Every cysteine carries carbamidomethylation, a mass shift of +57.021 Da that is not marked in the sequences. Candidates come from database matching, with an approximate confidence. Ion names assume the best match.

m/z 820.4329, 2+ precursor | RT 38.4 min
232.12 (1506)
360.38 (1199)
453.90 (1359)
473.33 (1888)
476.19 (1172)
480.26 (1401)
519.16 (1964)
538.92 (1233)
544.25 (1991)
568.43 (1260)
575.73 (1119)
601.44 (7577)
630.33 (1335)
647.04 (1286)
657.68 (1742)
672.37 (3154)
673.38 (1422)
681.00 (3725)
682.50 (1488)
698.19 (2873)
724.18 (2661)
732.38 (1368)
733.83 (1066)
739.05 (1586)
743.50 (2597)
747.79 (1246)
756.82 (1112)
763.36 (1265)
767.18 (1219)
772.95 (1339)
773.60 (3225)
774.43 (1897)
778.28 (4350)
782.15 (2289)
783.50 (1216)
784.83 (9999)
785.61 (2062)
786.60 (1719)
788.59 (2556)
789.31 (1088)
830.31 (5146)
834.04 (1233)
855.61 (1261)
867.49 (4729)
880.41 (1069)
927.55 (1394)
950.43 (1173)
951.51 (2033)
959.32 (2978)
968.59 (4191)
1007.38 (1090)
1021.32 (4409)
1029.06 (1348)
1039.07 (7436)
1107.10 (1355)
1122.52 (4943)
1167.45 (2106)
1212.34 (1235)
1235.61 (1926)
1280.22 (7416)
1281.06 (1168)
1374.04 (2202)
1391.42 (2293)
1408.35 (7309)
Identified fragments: no ion series assigned
Ranking: none found

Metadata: Origin (species): Mus musculus. Experimental condition: material: heart ventricle lysate. Cleaved with trypsin. Acquisition details: instrument LTQ Orbitrap Discovery, fragmentation CID. Expect fragment mass errors of up to 0.5 m/z.